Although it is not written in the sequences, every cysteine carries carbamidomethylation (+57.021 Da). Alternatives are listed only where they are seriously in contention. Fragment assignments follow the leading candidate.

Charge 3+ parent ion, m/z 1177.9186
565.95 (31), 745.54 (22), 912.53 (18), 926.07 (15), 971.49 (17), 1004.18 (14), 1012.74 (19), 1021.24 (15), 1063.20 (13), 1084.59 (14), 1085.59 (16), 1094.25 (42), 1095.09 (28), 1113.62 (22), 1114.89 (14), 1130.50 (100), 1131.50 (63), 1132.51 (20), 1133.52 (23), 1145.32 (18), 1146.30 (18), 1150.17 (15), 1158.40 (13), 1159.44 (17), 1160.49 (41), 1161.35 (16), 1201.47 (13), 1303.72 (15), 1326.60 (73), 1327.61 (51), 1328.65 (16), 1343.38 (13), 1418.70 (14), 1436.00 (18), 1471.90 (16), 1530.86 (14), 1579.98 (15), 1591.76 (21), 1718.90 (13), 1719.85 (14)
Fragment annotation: 1130.50 y11; 565.95 y11²⁺; 1326.60 y13 +PV; 745.54 y14²⁺ +Y; 971.49 b18²⁺; 1201.47 b22²⁺; 1113.62 y11-NH3; 1012.74 b19-H2O²⁺; 1094.25 b20-H2O²⁺; 912.53 b17-H2O²⁺ or a9; 1530.86 y29²⁺ or b14; 1131.50 y11 isotope; 1327.61 y13 isotope
Suggested sequence: M(+15.99)LIPTVGIVDSNCNPTLVTYPVPGNDDSLDAVK with an M+1 precursor
Probability correct: 45%
Lower-ranked matches: M(+15.99)LIPTVGIVDSNCNPTLVTYPVPGN(+0.98)DDSLDAVK (prob. 5%)
Precursor neutral mass: 3530.734 Da (M+1 peak)

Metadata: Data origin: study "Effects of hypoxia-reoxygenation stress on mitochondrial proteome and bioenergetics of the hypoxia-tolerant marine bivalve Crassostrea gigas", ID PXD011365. The origin of the sample is Magallana gigas. Proteolysis: trypsin. Peptides were fragmented with CID. Fragment masses are of low resolution, good to about 0.5 m/z.